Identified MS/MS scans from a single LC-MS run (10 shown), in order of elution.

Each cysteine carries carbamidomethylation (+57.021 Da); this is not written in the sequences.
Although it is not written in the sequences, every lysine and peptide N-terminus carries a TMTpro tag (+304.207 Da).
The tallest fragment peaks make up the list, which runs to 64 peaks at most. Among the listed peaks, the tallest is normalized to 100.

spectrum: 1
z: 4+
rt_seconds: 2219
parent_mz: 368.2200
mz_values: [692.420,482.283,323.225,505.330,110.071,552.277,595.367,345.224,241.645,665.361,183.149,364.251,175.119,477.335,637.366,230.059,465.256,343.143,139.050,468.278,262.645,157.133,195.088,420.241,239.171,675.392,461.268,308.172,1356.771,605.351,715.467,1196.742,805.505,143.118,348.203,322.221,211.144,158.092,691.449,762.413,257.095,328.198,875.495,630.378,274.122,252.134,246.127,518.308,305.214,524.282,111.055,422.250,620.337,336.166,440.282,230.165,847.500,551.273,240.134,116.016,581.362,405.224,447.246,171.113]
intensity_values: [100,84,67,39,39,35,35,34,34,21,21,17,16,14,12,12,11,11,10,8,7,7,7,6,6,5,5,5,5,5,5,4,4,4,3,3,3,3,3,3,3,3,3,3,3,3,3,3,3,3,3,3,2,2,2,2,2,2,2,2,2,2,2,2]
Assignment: LCSIPIHGIR
Conf.: 98%
Protein: Inositol monophosphatase 1 (Impa1, P97697)
Precursor neutral mass: 1468.851 Da
Labelled peaks:
- 110.071: Imm-H
- 143.118: internal-GI-CO
- 158.092: y1-NH3
- 171.113: internal-GI
- 175.119: y1
- 183.149: internal-IP-CO
- 195.088: internal-HG
- 211.144: internal-IP
- 241.645: y4^2
- 305.214: cleaved tag
- 308.172: internal-IHG
- 328.198: y3-NH3
- 345.224: y3
- 348.203: internal-PIH
- 405.224: internal-PIHG
- 465.256: y4-NH3
- 482.283: y4
- 518.308: internal-PIHGI
- 595.367: y5
- 637.366: a3
- 665.361: b3
- 675.392: y6-NH3
- 692.420: y6
- 805.505: y7
- 847.500: a5
- 875.495: b5

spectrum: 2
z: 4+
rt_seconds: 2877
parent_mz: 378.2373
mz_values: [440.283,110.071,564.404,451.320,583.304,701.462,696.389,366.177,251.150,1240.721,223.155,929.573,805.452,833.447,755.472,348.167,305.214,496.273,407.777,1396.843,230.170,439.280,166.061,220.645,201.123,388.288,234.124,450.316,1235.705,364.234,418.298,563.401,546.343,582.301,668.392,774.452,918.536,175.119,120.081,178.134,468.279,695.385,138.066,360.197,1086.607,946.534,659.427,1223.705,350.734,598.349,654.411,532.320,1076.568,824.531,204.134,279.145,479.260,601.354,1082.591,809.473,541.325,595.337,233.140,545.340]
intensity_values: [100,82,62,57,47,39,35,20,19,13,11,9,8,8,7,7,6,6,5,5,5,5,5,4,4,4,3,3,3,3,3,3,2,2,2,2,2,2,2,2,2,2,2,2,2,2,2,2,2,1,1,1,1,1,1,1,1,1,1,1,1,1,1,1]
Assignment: LYDLHLK
Conf.: 99%
Protein: Dedicator of cytokinesis protein 4 (Dock4, A0A8I5ZNR8)
Precursor neutral mass: 1508.920 Da
Labelled peaks:
- 110.071: Imm-H
- 223.155: internal-LH-CO
- 251.150: internal-LH
- 305.214: cleaved tag
- 364.234: internal-LHL
- 366.177: internal-DLH
- 407.777: y4^2
- 418.298: b1
- 451.320: y1
- 479.260: internal-DLHL
- 564.404: y2
- 668.392: a3
- 696.389: b3
- 701.462: y3
- 755.472: parent^2
- 809.473: b4
- 918.536: a5
- 929.573: y5
- 946.534: b5

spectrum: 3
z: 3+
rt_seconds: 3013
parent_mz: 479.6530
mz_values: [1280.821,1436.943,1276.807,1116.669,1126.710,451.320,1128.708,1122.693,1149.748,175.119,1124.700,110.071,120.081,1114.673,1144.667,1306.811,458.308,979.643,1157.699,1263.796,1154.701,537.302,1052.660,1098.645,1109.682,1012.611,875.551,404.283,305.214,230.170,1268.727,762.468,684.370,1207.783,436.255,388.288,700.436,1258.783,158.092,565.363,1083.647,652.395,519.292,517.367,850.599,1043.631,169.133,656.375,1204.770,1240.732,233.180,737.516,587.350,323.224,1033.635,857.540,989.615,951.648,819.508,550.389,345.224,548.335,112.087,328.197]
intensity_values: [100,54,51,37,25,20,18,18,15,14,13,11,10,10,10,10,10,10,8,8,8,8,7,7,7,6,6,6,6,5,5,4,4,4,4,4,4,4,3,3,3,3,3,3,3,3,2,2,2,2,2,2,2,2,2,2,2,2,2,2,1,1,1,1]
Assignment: KIEIGIR
Conf.: 90%
Protein: LDL receptor related protein 1B (Lrp1b, F1M443)
Precursor neutral mass: 1435.937 Da
Labelled peaks:
- 112.087: Imm-R-NH3
- 158.092: y1-NH3
- 175.119: y1
- 305.214: cleaved tag
- 328.197: y3-NH3
- 345.224: y3
- 458.308: y4
- 587.350: y5
- 700.436: y6
- 737.516: b1
- 850.599: b2
- 951.648: a3
- 979.643: b3
- 1149.748: b5
- 1436.943: parent

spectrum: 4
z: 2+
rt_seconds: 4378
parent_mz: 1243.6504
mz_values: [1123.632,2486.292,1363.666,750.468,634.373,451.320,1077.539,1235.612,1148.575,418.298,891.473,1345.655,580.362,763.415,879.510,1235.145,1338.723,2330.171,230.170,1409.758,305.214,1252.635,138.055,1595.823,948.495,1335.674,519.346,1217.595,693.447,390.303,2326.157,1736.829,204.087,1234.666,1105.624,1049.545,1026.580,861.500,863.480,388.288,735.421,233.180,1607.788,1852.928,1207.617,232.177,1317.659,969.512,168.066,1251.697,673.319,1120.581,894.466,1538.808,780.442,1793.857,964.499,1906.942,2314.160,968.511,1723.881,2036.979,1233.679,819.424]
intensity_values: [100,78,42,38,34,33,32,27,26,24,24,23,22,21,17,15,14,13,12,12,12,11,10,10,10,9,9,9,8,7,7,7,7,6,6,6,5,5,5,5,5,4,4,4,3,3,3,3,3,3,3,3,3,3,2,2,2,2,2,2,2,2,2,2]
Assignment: LTDEQGEASQPFEGLEK
Conf.: 99%
Precursor neutral mass: 2485.286 Da
Labelled peaks:
- 305.214: cleaved tag
- 390.303: a1
- 418.298: b1
- 451.320: y1
- 519.346: b2
- 580.362: y2
- 634.373: b3
- 673.319: internal-PFEGLE
- 693.447: y3
- 735.421: a4
- 750.468: y4
- 763.415: b4
- 861.500: y5-H2O
- 863.480: a5
- 879.510: y5
- 891.473: b5
- 948.495: b6
- 1026.580: y6
- 1049.545: a7
- 1077.539: b7
- 1105.624: y7-H2O
- 1120.581: a8
- 1123.632: y7
- 1148.575: b8
- 1207.617: a9
- 1217.595: b9-H2O
- 1233.679: y8-H2O
- 1235.145: parent-NH3^2
- 1235.612: b9
- 1251.697: y8
- 1335.674: a10
- 1338.723: y9
- 1345.655: b10-H2O
- 1363.666: b10
- 1409.758: y10
- 1538.808: y11
- 1595.823: y12
- 1607.788: b12
- 1723.881: y13
- 1736.829: b13
- 1793.857: b14
- 1852.928: y14
- 1906.942: b15
- 2486.292: parent

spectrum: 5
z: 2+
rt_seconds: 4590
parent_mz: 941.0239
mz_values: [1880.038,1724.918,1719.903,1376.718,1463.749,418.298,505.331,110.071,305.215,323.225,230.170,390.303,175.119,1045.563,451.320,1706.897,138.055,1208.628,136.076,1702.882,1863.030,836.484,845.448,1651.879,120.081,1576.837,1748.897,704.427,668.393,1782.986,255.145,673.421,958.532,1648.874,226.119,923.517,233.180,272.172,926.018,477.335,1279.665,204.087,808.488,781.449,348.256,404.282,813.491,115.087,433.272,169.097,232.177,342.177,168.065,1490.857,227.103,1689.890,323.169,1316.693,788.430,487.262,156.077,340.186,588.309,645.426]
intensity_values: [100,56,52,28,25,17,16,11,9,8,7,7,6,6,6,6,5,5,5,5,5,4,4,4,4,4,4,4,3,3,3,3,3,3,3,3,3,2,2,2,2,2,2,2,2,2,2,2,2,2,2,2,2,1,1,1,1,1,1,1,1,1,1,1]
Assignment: LSPAYSLGSLTGASPR
Conf.: 99%
Protein: Pleckstrin homology-like domain family B member 1 (Phldb1, Q63312)
Precursor neutral mass: 1880.033 Da
Labelled peaks:
- 136.076: Imm-Y
- 175.119: y1
- 255.145: y2-NH3
- 272.172: y2
- 305.215: cleaved tag
- 342.177: y3-NH3
- 390.303: a1
- 418.298: b1
- 477.335: a2
- 487.262: y5
- 505.331: b2
- 588.309: y6
- 645.426: a4
- 673.421: b4
- 788.430: y8
- 808.488: a5
- 836.484: b5
- 845.448: y9
- 923.517: b6
- 958.532: y10
- 1045.563: y11
- 1208.628: y12
- 1279.665: y13
- 1376.718: y14
- 1463.749: y15

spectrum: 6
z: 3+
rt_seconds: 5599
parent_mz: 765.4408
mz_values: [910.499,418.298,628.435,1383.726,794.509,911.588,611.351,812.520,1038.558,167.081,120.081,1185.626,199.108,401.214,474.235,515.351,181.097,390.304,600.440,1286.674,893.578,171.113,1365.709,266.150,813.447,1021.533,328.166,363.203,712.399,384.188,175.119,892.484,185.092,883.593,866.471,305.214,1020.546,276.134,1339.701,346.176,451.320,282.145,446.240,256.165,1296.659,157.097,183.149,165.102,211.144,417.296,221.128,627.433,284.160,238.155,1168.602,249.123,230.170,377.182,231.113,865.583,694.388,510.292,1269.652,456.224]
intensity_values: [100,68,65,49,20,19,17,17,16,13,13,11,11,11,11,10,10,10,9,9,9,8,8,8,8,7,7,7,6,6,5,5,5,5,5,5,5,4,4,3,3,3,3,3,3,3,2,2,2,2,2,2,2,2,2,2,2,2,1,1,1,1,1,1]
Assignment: IPIPSVPTFQPTTPIPER
Conf.: 99%
Protein: Similar to RIKEN cDNA G630009D10 gene (Predicted) (Vash1, A6JE62)
Precursor neutral mass: 2293.301 Da
Labelled peaks:
- 120.081: Imm-F
- 157.097: internal-PS-CO
- 167.081: internal-PS-H2O
- 171.113: internal-PT-CO
- 175.119: y1
- 181.097: internal-PT-H2O
- 183.149: internal-PI-CO
- 185.092: internal-PS
- 199.108: internal-PT
- 211.144: internal-PI
- 221.128: internal-TF-CO
- 231.113: internal-TF-H2O
- 249.123: internal-TF
- 266.150: internal-PSV-H2O
- 276.134: internal-FQ
- 284.160: internal-PSV
- 305.214: cleaved tag
- 328.166: internal-PTF-H2O
- 346.176: internal-PTF
- 377.182: internal-TFQ
- 384.188: y3-NH3
- 390.304: a1
- 401.214: y3
- 418.298: b1
- 474.235: internal-PTFQ
- 510.292: internal-PTTPI
- 515.351: b2
- 600.440: a3
- 611.351: y5
- 628.435: b3
- 694.388: y6-H2O
- 712.399: y6
- 794.509: b5-H2O
- 812.520: b5
- 813.447: y7
- 883.593: a6
- 892.484: y8-H2O
- 893.578: b6-H2O
- 910.499: y8
- 911.588: b6
- 1020.546: y9-H2O
- 1021.533: y9-NH3
- 1038.558: y9
- 1168.602: y10-NH3
- 1185.626: y10
- 1269.652: y11-NH3
- 1286.674: y11
- 1365.709: y12-H2O
- 1383.726: y12

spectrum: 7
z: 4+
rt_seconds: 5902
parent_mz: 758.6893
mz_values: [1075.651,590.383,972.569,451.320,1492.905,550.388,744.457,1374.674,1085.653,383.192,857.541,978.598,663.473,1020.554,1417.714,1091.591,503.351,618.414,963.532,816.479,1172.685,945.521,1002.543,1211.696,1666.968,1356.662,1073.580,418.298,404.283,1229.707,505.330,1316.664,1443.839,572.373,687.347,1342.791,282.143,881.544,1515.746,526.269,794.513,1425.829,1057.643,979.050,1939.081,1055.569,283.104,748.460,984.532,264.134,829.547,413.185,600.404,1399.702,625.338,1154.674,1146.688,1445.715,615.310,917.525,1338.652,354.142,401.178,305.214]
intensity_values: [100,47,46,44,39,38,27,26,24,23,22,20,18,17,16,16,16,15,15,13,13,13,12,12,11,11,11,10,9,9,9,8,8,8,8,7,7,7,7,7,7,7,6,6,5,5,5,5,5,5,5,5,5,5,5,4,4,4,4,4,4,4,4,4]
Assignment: VVSPGIDLSGLTLQSNAPPSMLVK
Conf.: 99%
Protein: Mothers against decapentaplegic homolog 4 (Smad4, O70437)
Precursor neutral mass: 3030.728 Da
Labelled peaks:
- 264.134: internal-PPS-H2O
- 282.143: internal-PPS
- 305.214: cleaved tag
- 383.192: internal-PGID
- 401.178: internal-QSNA
- 404.283: b1
- 413.185: internal-PPSM
- 451.320: y1
- 503.351: b2
- 526.269: internal-PPSML
- 550.388: y2
- 572.373: b3-H2O
- 590.383: b3
- 625.338: internal-PPSMLV
- 663.473: y3
- 744.457: b5
- 794.513: y4
- 829.547: a6
- 857.541: b6
- 881.544: y5
- 972.569: b7
- 978.598: y6
- 1057.643: y7-H2O
- 1075.651: y7
- 1085.653: b8
- 1146.688: y8
- 1154.674: b9-H2O
- 1172.685: b9
- 1211.696: b10-H2O
- 1229.707: b10
- 1342.791: b11
- 1425.829: b12-H2O
- 1443.839: b12
- 1666.968: b14-H2O
- 1939.081: b17-H2O

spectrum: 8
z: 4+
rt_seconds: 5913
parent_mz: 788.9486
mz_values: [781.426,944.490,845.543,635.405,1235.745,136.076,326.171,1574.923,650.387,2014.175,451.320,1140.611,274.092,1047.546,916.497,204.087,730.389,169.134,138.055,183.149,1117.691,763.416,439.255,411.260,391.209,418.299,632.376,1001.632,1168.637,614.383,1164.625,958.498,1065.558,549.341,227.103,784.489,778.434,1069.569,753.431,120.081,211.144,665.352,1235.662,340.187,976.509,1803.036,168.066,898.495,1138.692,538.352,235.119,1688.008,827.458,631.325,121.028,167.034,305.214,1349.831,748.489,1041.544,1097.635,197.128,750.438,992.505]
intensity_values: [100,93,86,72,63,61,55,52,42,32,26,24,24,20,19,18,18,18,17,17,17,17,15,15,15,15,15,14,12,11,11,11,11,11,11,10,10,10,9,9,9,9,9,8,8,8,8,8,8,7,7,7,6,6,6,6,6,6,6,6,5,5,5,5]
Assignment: IMTMYPVPLDIPEIPHGVPLPSK
Conf.: 99%
Protein: NADPH-dependent diflavin oxidoreductase 1 (Ndor1, D4ABT4)
Precursor neutral mass: 3151.765 Da
Labelled peaks:
- 136.076: Imm-Y
- 169.134: internal-PV-CO
- 183.149: internal-PL-CO
- 197.128: internal-PV
- 211.144: internal-PL
- 227.103: internal-PE
- 235.119: internal-PH
- 305.214: cleaved tag
- 326.171: internal-PLD
- 340.187: internal-IPE
- 391.209: internal-PHGV
- 418.299: b1
- 439.255: internal-PLDI
- 451.320: y1
- 538.352: y2
- 549.341: b2
- 632.376: b3-H2O
- 635.405: y3
- 650.387: b3
- 665.352: internal-PLDIPE
- 748.489: y4
- 753.431: a4
- 763.416: b4-H2O
- 781.426: b4
- 845.543: y5
- 916.497: a5
- 944.490: b5
- 1001.632: y7
- 1041.544: b6
- 1138.692: y8
- 1140.611: b7
- 1235.745: y9
- 1574.923: y12
- 1688.008: y13
- 1803.036: y14

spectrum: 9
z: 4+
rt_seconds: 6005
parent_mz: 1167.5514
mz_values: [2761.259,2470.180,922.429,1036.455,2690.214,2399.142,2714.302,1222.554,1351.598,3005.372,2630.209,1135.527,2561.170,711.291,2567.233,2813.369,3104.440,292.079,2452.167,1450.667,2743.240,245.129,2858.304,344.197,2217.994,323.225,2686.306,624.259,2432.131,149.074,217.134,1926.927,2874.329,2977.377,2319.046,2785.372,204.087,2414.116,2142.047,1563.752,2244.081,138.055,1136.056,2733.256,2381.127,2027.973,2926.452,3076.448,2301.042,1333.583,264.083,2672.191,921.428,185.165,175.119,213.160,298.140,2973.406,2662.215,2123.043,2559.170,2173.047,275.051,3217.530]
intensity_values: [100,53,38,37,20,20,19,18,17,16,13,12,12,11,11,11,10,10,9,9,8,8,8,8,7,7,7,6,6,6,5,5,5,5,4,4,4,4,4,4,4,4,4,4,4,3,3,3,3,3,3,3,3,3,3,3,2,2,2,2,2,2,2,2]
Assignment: MCPETEEQEDDHLSIVTLEEAPFVIVESVDPLSGTCMR
Conf.: 90%
Protein: Glutamate receptor ionotropic, NMDA 2B (Grin2b, Q00960)
Precursor neutral mass: 4666.176 Da
Labelled peaks:
- 175.119: y1
- 185.165: internal-IV-CO
- 213.160: internal-IV
- 217.134: internal-PF-CO
- 245.129: internal-PF
- 264.083: internal-CM-CO
- 292.079: internal-CM
- 298.140: internal-EAP
- 344.197: internal-PFV
- 624.259: y5
- 711.291: y6
- 921.428: y8
- 1036.455: y9
- 1135.527: y10
- 1222.554: y11
- 1333.583: y12-H2O
- 1351.598: y12
- 1450.667: y13
- 1563.752: y14
- 2217.994: b16
- 2301.042: b17-H2O
- 2319.046: b17
- 2414.116: b18-H2O
- 2432.131: b18
- 2561.170: b19
- 2662.215: a20
- 2672.191: b20-H2O
- 2690.214: b20
- 2733.256: a21
- 2743.240: b21-H2O
- 2761.259: b21
- 2858.304: b22
- 2977.377: a23
- 3005.372: b23
- 3076.448: a24
- 3104.440: b24
- 3217.530: b25

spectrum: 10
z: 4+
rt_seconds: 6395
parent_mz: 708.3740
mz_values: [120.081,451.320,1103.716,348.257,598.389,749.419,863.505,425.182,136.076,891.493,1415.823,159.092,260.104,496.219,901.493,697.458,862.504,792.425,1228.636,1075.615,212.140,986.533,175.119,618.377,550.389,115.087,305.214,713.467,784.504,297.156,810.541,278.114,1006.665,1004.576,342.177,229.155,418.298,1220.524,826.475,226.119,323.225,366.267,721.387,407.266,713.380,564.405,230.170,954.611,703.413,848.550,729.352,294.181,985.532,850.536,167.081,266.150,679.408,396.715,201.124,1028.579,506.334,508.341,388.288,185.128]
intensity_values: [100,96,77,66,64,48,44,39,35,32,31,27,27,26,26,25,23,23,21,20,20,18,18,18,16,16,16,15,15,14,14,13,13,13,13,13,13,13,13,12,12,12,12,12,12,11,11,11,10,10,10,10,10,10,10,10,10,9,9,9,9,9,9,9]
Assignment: YCTFNDDIQGTASVAVAGLLAALR
Conf.: 90%
Protein: NADP-dependent malic enzyme (Me1, P13697)
Precursor neutral mass: 2829.467 Da
Labelled peaks:
- 120.081: Imm-F
- 136.076: Imm-Y
- 175.119: y1
- 305.214: cleaved tag
- 713.467: y7
- 729.352: b3
- 784.504: y8
- 863.505: y18^2
- 954.611: y10
- 1220.524: b7

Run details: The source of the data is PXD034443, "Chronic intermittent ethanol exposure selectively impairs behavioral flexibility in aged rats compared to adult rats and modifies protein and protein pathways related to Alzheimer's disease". This one is from Rattus norvegicus. Sample details: material: hippocampus; time: young adult (8 weeks old at start); tmt mix: ethanol gavage and water gavage rats; fraction: 16. The peptides result from digestion with trypsin. MS used: Q Exactive HF.